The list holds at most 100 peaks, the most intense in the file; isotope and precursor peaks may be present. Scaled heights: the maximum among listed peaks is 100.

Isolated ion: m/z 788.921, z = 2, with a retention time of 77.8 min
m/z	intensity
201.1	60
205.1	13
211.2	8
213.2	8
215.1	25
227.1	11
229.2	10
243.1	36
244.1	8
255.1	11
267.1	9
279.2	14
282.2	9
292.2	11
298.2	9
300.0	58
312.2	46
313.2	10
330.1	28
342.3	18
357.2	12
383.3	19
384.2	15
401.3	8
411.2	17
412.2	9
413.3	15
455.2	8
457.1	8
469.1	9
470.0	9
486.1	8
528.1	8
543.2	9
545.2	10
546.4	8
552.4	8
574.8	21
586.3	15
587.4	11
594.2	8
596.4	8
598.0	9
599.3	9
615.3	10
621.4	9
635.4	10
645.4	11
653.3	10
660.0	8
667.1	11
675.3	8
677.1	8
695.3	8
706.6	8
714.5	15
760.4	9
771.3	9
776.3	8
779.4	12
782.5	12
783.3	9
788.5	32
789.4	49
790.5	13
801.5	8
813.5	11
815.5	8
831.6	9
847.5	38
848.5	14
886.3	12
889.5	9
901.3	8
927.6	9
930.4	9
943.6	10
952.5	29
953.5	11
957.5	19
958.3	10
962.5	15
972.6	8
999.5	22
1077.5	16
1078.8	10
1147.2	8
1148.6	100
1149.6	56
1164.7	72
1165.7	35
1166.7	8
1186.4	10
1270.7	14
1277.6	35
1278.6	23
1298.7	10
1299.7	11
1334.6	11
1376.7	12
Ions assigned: 279.2: y2+ +LF, 776.3: y6+, 847.5: y7+ +A, 962.5: y8+ +D, 1077.5: y9+ +D, 1164.7: y10+ +S, 1277.6: y11+ +I, 1376.7: y12+ +V, 201.1: b2+ +SL, 300.0: b3+ +V, 413.3: b4+ +I, 615.3: b6+ +SD, 801.5: b8+ +DA, 957.5: b9+ +R, 1298.7: b12+ +PMI, 706.6: b13++ +L, 282.2: b3-H2O+, 848.5: y7+ iso1, 958.3: b9+ iso1, 1165.7: y10+ iso1, 1278.6: y11+ iso1
Peptide candidates:
* SLVISDDARPMILF 0.99
Molecular formula: C71H117N17O21S
Theoretical neutral mass: 1575.8331 Da
Matched intensity: 30%
Bonds covered: 10 of 13
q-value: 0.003

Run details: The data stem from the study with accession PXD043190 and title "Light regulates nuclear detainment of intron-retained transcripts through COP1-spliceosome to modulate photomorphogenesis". The material is from Arabidopsis thaliana. Recorded for this sample: genotype: DCS6 overexpression (YFP tag); treatment: immunoprecipitation bait DCS6 (YFP tag). Peptides were produced with trypsin as the protease. The fragmentation method was HCD, and the measurements were made on Orbitrap Fusion. Low-resolution MS/MS; allow 0.5 m/z on fragment masses.